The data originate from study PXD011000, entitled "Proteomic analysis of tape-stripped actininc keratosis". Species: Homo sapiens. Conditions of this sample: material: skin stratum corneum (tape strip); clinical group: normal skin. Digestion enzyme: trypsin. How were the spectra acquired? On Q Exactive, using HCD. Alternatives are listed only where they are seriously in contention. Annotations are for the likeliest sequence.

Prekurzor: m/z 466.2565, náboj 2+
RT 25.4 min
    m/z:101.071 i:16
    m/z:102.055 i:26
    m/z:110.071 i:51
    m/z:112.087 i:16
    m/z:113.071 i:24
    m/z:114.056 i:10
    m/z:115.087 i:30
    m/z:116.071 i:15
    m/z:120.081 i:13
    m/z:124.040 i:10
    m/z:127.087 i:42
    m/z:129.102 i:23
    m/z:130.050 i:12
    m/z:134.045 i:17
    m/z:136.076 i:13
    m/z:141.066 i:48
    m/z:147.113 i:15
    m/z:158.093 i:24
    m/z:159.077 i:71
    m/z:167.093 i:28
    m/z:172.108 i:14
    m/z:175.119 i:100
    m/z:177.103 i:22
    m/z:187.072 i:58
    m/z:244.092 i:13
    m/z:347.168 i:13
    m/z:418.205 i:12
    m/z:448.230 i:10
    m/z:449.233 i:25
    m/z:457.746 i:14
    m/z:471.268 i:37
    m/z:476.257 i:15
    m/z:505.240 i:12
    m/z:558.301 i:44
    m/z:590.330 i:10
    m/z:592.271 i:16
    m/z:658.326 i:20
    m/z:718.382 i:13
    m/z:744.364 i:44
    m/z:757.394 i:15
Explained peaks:
  175.119 y1
  590.330 y6
  718.382 y7
  658.326 b6
  757.394 b7
  158.093 y1-NH3
  457.746 precursor-NH3++
  101.071 immonium Q
  112.087 immonium R-NH3
ID: [+57.0215]-RQASSAVR
Est. probability: 70%
Precursor neutral mass: 930.498 Da